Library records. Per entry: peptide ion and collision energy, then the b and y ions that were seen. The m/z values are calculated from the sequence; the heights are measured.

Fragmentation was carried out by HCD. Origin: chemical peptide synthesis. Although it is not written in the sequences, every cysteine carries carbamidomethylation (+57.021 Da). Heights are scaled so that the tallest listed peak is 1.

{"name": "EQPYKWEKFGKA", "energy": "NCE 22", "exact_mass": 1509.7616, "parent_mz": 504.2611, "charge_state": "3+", "masses": [258.108, 497.279, 578.811, 627.338, 711.364], "heights": [0.150, 0.033, 0.017, 1.000, 0.033], "ion": ["b2", "y8²⁺", "y9²⁺", "y10²⁺", "b11²⁺"]}

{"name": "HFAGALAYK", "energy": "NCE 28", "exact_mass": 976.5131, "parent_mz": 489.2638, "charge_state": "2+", "masses": [147.113, 285.135, 310.176, 334.679, 381.213, 484.230, 597.314, 622.356, 668.352, 693.393, 831.415, 840.461], "heights": [1.000, 0.590, 0.450, 0.050, 0.170, 0.110, 0.320, 0.190, 0.640, 0.900, 0.240, 0.820], "ion": ["y1", "b2", "y2", "b7²⁺", "y3", "b5", "b6", "y6", "b7", "y7", "b8", "y8"]}

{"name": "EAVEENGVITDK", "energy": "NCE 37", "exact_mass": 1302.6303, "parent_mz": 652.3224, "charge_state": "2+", "masses": [147.113, 201.087, 262.140, 300.155, 363.187, 429.198, 476.271, 575.340, 632.361, 746.404, 875.447, 1004.490, 1103.558, 1174.595], "heights": [0.240, 1.000, 0.360, 0.100, 0.910, 0.020, 0.700, 0.060, 0.250, 0.290, 0.270, 0.280, 0.080, 0.010], "ion": ["y1", "b2", "y2", "b3", "y3", "b4", "y4", "y5", "y6", "y7", "y8", "y9", "y10", "y11"]}

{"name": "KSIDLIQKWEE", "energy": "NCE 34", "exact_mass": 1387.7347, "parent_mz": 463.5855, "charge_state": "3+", "masses": [148.060, 216.134, 277.103, 329.218, 444.245, 463.182, 556.827, 557.329, 591.277, 621.348, 670.413, 719.336, 798.472, 832.420, 926.567], "heights": [0.490, 0.050, 0.030, 0.130, 0.550, 0.120, 0.020, 1.000, 0.200, 0.020, 0.090, 0.260, 0.050, 0.020, 0.010], "ion": ["y1", "b2", "y2", "b3", "b4", "y3", "b9²⁺", "b5", "y4", "b10²⁺", "b6", "y5", "b7", "y6", "b8"]}

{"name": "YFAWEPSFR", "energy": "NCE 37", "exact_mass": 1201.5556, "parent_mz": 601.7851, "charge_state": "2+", "masses": [175.119, 253.640, 311.139, 322.187, 382.176, 409.219, 506.272, 635.315, 821.394, 892.431, 1039.500], "heights": [0.150, 0.010, 0.390, 0.030, 0.080, 0.020, 1.000, 0.220, 0.330, 0.620, 0.090], "ion": ["y1", "y4²⁺", "b2", "y2", "b3", "y3", "y4", "y5", "y6", "y7", "y8"]}

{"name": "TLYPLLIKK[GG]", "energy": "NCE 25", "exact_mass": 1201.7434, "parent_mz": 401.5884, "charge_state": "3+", "masses": [215.139, 251.671, 261.156, 378.202, 389.251, 413.281, 475.255, 494.813, 502.335, 588.339, 615.419, 701.423, 728.503, 825.556], "heights": [0.560, 0.090, 0.100, 0.260, 0.610, 1.000, 0.300, 0.770, 1.000, 0.250, 0.630, 0.110, 0.450, 0.290], "ion": ["b2", "y3²⁺", "y1", "b3", "y2", "y6²⁺", "b4", "y7²⁺", "y3", "b5", "y4", "b6", "y5", "y6"]}

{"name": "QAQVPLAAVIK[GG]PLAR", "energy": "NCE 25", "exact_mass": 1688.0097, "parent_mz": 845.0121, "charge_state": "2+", "masses": [200.103, 328.162, 427.230, 456.293, 524.283, 631.901, 637.367, 681.435, 698.431, 708.404, 745.464, 779.441, 811.515, 878.509, 910.583, 981.620, 991.594, 1052.657, 1165.742, 1233.731, 1262.794, 1361.863, 1489.921], "heights": [0.030, 0.230, 0.310, 0.110, 0.010, 0.160, 0.020, 0.040, 0.070, 0.040, 0.010, 0.030, 0.090, 0.030, 0.090, 0.120, 0.020, 0.090, 0.020, 0.040, 1.000, 0.060, 0.010], "ion": ["b2", "b3", "b4", "y4", "b5", "y11²⁺", "b6", "y12²⁺", "y5", "b7", "y13²⁺", "b8", "y6", "b9", "y7", "y8", "b10", "y9", "y10", "b11", "y11", "y12", "y13"]}

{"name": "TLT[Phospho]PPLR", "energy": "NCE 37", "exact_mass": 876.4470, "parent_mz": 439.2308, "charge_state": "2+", "masses": [175.119, 215.139, 241.658, 288.203, 385.256, 396.153, 482.309], "heights": [0.370, 0.110, 0.190, 0.040, 0.550, 0.020, 1.000], "ion": ["y1", "b2", "y4²⁺", "y2", "y3", "b3", "y4"]}

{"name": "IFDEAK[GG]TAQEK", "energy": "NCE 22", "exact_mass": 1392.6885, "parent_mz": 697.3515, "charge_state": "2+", "masses": [147.113, 261.160, 276.155, 376.187, 404.214, 445.241, 475.251, 505.229, 509.762, 567.275, 576.299, 640.810, 818.437, 889.474, 919.452, 990.489, 1018.516, 1118.548, 1133.543, 1247.590, 1280.612], "heights": [0.120, 0.360, 0.180, 0.250, 0.140, 0.040, 0.190, 0.130, 0.040, 0.650, 0.510, 0.840, 0.650, 0.390, 0.130, 0.110, 0.310, 0.110, 1.000, 0.110, 0.070], "ion": ["y1", "b2", "y2", "b3", "y3", "y7²⁺", "y4", "b4", "y8²⁺", "y9²⁺", "y5", "y10²⁺", "y6", "y7", "b7", "b8", "y8", "b9", "y9", "b10", "y10"]}

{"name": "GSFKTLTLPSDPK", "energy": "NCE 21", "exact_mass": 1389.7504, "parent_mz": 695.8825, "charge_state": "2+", "masses": [244.166, 420.224, 521.272, 543.277, 550.322, 623.856, 634.356, 656.361, 735.404, 757.409, 848.488, 870.493, 971.541, 1147.599], "heights": [1.000, 0.050, 0.040, 0.170, 0.040, 0.040, 0.060, 0.050, 0.050, 0.070, 0.160, 0.070, 0.190, 0.820], "ion": ["y2", "b4", "b5", "y5", "y10²⁺", "y11²⁺", "b6", "y6", "b7", "y7", "b8", "y8", "y9", "b11"]}

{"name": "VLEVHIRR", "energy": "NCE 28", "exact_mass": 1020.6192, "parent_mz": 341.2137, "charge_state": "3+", "masses": [175.119, 213.160, 291.185, 331.220, 340.719, 405.241, 444.304, 461.783, 581.363], "heights": [0.210, 0.040, 0.100, 0.010, 0.250, 0.740, 0.020, 1.000, 0.020], "ion": ["y1", "b2", "y4²⁺", "y2", "y5²⁺", "y6²⁺", "y3", "y7²⁺", "y4"]}

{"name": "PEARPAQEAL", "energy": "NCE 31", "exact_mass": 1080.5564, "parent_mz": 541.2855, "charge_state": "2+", "masses": [132.102, 203.139, 227.103, 375.698, 440.220, 454.241, 475.738, 622.331, 628.330, 750.389, 855.468, 879.432, 950.469, 984.511], "heights": [0.320, 0.150, 0.140, 0.430, 1.000, 0.170, 0.360, 0.140, 0.060, 0.380, 0.310, 0.510, 0.260, 0.290], "ion": ["y1", "y2", "b2", "b7²⁺", "b8²⁺", "b4", "b9²⁺", "b6", "y6", "b7", "y8", "b8", "b9", "y9"]}

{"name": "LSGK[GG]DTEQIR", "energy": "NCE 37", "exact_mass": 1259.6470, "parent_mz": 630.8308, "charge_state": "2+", "masses": [175.119, 201.123, 288.203, 416.262, 502.262, 530.773, 545.304, 574.289, 646.352, 761.379, 1003.517, 1060.538, 1147.570], "heights": [0.190, 0.060, 0.080, 0.150, 0.070, 0.040, 0.160, 0.040, 0.460, 1.000, 0.090, 0.240, 0.200], "ion": ["y1", "b2", "y2", "y3", "y7²⁺", "y8²⁺", "y4", "y9²⁺", "y5", "y6", "y7", "y8", "y9"]}

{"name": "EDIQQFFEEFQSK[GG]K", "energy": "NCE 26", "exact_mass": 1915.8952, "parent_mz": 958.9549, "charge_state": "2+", "masses": [147.113, 245.077, 358.161, 389.251, 476.283, 486.219, 604.341, 614.278, 652.320, 716.349, 751.410, 761.346, 780.378, 836.920, 880.452, 885.902, 894.434, 908.415, 1009.495, 1037.457, 1156.563, 1166.500, 1303.632, 1313.568, 1431.690, 1441.627, 1528.659, 1559.749], "heights": [0.070, 0.230, 0.200, 0.200, 0.490, 0.290, 0.270, 0.350, 0.030, 0.140, 0.390, 0.340, 0.400, 0.340, 0.450, 0.030, 0.060, 0.150, 0.650, 0.120, 1.000, 0.150, 0.900, 0.080, 0.500, 0.050, 0.020, 0.100], "ion": ["y1", "b2", "b3", "y2", "y3", "b4", "y4", "b5", "y9²⁺", "y10²⁺", "y5", "b6", "y11²⁺", "y12²⁺", "y6", "b13²⁺", "y13²⁺", "b7", "y7", "b8", "y8", "b9", "y9", "b10", "y10", "b11", "b12", "y11"]}